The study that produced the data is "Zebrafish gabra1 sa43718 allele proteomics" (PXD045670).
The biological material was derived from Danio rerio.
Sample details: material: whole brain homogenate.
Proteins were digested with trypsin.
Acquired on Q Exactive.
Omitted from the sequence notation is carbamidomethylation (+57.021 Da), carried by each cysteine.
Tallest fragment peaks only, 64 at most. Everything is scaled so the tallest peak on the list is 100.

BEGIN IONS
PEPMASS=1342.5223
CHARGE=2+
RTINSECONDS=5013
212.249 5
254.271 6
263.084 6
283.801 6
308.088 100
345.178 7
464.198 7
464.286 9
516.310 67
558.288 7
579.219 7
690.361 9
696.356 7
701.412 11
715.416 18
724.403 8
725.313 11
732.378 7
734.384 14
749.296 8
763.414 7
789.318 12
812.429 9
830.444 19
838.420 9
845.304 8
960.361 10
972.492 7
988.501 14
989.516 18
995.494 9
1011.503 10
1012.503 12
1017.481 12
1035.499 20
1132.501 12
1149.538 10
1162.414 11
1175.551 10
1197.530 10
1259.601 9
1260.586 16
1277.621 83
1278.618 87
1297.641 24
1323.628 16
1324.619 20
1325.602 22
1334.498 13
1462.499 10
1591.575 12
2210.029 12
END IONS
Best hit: DKTDSSDSASVEANDSDDEHDDDSK (fairly high, 90%)
Calculated monoisotopic mass: 2683.0125 Da | Bonds covered: 8 of 24 | From protein: Protein starmaker (stm, A2VD23) | Location: 517-541
Labelled peaks:
m/z 464.198: y4
m/z 579.219: y5
m/z 960.361: y8
m/z 1162.414: y10
m/z 1462.499: y13
m/z 1591.575: y14
m/z 345.178: b3
m/z 749.296: b7